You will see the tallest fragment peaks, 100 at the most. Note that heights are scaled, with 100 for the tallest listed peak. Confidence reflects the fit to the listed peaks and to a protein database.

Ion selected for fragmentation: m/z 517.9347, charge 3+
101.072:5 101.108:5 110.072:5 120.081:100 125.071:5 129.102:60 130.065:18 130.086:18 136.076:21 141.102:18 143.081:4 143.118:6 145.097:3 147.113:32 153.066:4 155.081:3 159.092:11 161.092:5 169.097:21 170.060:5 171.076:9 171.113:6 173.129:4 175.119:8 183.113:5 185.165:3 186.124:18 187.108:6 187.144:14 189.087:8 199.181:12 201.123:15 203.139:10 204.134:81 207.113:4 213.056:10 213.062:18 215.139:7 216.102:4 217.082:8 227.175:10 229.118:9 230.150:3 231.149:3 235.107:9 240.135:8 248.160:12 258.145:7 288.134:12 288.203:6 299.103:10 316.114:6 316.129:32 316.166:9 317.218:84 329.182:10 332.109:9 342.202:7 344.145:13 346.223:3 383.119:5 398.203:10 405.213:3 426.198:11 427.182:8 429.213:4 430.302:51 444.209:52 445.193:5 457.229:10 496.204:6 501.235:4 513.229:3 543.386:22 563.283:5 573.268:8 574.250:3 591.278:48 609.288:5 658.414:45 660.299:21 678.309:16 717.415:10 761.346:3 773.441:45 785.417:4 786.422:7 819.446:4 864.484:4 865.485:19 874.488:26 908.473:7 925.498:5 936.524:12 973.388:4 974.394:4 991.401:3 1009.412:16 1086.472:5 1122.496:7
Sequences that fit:
1. KEADFSTDDLILGK: very strong
Mass error: -0.3 ppm
Share of listed intensity explained: 71%
Bonds covered: 12 of 13
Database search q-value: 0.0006
Neutral mass: 1550.782 Da
Residues whose order the peaks leave open: K1-E2
Identified fragments:
147.11	y1 +K
204.13	y2 +G
317.22	y3 +L
430.30	y4 +I
543.39	y5 +L
658.41	y6 +D
773.44	y7 +D
874.49	y8 +T
258.15	b2 +KE
329.18	b3 +A
444.21	b4 +D
591.28	b5 +F
678.31	b6 +S
1009.41	b9 +TDD
1122.50	b10 +L
129.10	y1-H2O
130.09	y1-NH3
186.12	y2-H2O
187.11	y2-NH3
240.14	b2-H2O
426.20	b4-H2O
427.18	b4-NH3
573.27	b5-H2O
574.25	b5-NH3
660.30	b6-H2O
761.35	b7-H2O
991.40	b9-H2O
496.20	b9-H2O^2
609.29	b11-H2O^2
101.11	a1
230.15	a2
563.28	a5
143.12	internal LG-CO
161.09	internal ST-CO
171.08	internal ST-H2O
171.11	internal LG
189.09	internal ST
199.18	internal LI-CO
201.12	internal DL-CO
207.11	internal FS-CO
217.08	internal TD
227.18	internal LI
229.12	internal DL
235.11	internal FS
316.11	internal EAD
332.11	internal TDD
342.20	internal DLI
344.15	internal DDL
445.19	internal TDDL
457.23	internal DDLI
120.08	immonium F

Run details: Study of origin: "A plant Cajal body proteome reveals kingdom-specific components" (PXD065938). Sample: Nicotiana benthamiana. Conditions of this sample: material: leaf; extract: streptavidin-enriched biotinylated proteins; treatment: biotin labelling; method: Q Exactive HF, top7; pooled peak list. Enzymatic digestion was performed using trypsin. Fragment m/z values are singly charged equivalents where a charge could be assigned, and as recorded otherwise.